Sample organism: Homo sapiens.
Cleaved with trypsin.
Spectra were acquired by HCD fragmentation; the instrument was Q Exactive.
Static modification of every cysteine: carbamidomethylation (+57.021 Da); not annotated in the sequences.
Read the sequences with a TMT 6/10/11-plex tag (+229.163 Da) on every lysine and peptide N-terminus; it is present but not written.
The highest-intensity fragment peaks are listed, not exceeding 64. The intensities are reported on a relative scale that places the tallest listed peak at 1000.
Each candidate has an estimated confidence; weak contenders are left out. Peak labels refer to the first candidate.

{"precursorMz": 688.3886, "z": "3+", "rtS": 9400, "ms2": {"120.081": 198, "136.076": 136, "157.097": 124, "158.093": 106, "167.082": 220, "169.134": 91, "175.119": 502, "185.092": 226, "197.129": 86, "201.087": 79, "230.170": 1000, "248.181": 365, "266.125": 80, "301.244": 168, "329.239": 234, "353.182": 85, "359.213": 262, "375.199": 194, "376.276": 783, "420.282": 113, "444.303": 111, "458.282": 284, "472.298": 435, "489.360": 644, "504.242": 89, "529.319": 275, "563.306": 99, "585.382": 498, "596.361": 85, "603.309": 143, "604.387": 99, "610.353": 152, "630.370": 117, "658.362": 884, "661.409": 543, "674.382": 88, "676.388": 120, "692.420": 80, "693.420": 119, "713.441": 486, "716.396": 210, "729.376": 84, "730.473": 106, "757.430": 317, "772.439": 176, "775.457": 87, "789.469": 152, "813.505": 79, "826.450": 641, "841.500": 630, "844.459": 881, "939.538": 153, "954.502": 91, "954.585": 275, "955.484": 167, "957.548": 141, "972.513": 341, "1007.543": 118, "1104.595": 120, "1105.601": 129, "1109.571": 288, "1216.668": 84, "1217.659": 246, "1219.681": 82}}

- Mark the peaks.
  158.093,y1-NH3
175.119,y1
201.087,internal-EA
230.170,whole tag
266.125,internal-HQ
359.213,b1
375.199,y3
444.303,a2
472.298,b2
504.242,y4
585.382,b3
603.309,y5
610.353,b8²⁺
674.382,b9²⁺
713.441,b4
716.396,y6
813.505,a5
826.450,y7-H2O
841.500,b5
844.459,y7
954.502,y8-H2O
954.585,b6
955.484,y8-NH3
972.513,y8
1109.571,y9

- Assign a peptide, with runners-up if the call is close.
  {"EILQQLHQQLVEAER": "99%"}

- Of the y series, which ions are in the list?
  y1, y3, y4, y5, y6, y7, y8 and y9.